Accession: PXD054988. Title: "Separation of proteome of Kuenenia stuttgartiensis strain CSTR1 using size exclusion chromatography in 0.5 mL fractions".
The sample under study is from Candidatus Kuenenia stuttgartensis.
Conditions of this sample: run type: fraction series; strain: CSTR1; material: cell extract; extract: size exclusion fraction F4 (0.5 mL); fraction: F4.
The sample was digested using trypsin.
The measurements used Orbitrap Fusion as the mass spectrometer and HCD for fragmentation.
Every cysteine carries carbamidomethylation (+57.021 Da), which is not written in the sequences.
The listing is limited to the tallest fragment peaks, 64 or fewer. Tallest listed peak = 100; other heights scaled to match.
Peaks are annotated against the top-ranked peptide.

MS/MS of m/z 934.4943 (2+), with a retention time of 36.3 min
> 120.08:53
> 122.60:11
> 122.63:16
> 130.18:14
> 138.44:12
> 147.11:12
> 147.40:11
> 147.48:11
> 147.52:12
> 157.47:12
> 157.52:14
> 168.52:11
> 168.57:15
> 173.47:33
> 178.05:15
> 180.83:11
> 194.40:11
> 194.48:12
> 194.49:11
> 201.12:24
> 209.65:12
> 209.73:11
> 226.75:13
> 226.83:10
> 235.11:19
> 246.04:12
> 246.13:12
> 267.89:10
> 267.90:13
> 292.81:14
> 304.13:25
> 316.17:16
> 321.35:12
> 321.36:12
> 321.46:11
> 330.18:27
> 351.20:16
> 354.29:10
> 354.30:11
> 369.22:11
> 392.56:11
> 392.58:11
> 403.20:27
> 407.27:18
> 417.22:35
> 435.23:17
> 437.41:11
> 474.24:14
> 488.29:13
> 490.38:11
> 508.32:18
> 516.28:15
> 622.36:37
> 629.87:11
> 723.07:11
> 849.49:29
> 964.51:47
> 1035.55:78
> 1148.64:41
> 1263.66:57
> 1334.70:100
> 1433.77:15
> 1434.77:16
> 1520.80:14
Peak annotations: 120.08 [imm F], 147.11 [y1], 201.12 [b2], 235.11 [internal SF], 330.18 [b3-H2O], 407.27 [y3], 417.22 [b4-H2O], 435.23 [b4], 508.32 [y4], 516.28 [b5-H2O], 622.36 [y5], 849.49 [y7], 964.51 [y8], 1035.55 [y9], 1148.64 [y10], 1263.66 [y11], 1334.70 [y12], 1433.77 [y13], 1434.77 [y13 isotope], 1520.80 [y14]
Leading candidate: LSFSVADLADNINTFIK (prob. 99%)
Mods: none
Monoisotopic mass: 1866.9727 Da
Mass error: +0.7 ppm
Bonds covered: 13 of 16
From protein: Large ribosomal subunit protein uL1 (rplA, Q1Q131)
Protein positions: 178-194
Taxon: Kuenenia stuttgartiensis